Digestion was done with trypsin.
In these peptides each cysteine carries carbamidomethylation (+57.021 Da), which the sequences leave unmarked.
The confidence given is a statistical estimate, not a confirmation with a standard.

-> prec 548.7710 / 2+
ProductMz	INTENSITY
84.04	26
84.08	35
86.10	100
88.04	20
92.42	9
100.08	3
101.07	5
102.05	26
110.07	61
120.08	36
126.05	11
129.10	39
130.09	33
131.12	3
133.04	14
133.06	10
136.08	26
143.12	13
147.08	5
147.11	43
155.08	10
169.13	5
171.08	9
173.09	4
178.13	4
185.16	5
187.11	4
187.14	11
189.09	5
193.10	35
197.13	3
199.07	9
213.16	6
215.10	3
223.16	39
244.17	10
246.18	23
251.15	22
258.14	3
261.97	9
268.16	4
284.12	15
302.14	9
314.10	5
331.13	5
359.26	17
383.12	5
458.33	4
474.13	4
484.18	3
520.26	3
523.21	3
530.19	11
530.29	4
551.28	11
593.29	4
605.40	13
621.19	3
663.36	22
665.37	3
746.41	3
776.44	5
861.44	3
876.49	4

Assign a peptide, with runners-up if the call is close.
ESDCFVIVK
How sure: 99%

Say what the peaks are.
84.04 imm. E-H2O
84.08 imm. K-NH3
86.10 imm. L/I
88.04 imm. D
102.05 a1
120.08 imm. F
129.10 y1-H2O
130.09 y1-NH3
133.04 imm. C(cam)
147.11 y1
189.09 a2
199.07 b2-H2O
246.18 y2
314.10 b3-H2O
359.26 y3
458.33 y4
474.13 b4-H2O
520.26 internal-CFVI
605.40 y5
621.19 b5-H2O

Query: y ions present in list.
y1, y2, y3, y4 and y5.

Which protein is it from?
Metalloendopeptidase like protein (NCTC13338_01021, A0A377IRH3, Helicobacter pylori), residues 470 to 478 (not unique: other genes encoding it, 33).

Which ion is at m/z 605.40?
m/z 605.40 is assigned as y5, that is, the last 5 residues (FVIVK), charge 1+.

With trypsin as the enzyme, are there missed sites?
None present.